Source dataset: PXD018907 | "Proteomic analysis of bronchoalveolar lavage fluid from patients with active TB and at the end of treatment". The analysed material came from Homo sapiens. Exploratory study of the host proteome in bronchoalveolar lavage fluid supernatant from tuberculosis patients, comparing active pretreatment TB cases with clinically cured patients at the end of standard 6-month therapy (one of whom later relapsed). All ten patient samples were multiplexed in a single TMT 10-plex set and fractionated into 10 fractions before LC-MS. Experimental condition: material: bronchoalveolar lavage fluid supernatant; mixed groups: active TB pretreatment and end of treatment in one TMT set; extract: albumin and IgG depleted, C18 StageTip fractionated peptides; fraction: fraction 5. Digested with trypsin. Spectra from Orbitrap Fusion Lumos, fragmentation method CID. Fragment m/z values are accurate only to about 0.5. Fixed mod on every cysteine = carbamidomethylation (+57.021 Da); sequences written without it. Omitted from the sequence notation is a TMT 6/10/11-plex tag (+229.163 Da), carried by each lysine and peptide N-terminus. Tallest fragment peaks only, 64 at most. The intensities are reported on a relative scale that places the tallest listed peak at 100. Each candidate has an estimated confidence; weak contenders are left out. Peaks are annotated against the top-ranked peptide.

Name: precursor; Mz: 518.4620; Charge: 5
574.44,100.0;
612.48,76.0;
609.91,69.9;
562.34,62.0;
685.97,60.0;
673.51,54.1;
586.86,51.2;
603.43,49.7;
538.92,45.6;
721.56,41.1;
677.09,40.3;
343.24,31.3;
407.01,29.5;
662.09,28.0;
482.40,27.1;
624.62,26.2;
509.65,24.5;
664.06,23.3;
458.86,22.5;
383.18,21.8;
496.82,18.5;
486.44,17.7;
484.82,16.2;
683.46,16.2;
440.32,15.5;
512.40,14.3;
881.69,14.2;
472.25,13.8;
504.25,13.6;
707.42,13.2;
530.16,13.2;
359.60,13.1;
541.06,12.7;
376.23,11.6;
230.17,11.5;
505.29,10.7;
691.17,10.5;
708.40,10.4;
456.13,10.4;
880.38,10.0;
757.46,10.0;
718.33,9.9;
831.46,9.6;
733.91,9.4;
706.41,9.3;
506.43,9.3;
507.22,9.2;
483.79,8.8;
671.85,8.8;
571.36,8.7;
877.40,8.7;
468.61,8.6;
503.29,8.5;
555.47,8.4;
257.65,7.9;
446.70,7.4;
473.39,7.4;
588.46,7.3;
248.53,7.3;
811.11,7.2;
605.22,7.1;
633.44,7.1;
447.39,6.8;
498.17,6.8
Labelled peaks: 574.44 is y10(2+), 612.48 is b9(2+), 609.91 is y11(2+), 685.97 is b10(2+), 673.51 is b16(3+), 586.86 is y16(3+), 538.92 is y9(2+), 721.56 is b11(2+), 677.09 is b10-H2O(2+), 343.24 is y3, 458.86 is y8(2+), 484.82 is b6(2+), 683.46 is y12(2+), 472.25 is y4, 718.33 is b4, 831.46 is b5, 733.91 is y13(2+), 571.36 is y5, 588.46 is b3-NH3, 811.11 is y15(2+), 605.22 is b3
Assignment: QCSILHGPTFAACHAHVEPAR
Estimated probability: 0.99
Other candidates: none in contention
Theoretical neutral mass: 2587.2739 Da
Precursor mass error: -0.1 ppm
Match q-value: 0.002
From protein: Mucin-5AC (MUC5AC, P98088)
Location: 1094-1114
Measured neutral mass: 2587.274 Da
Order not fixed by the main ion series: Q1-S3, G7-P8, H14-H16, P19-R21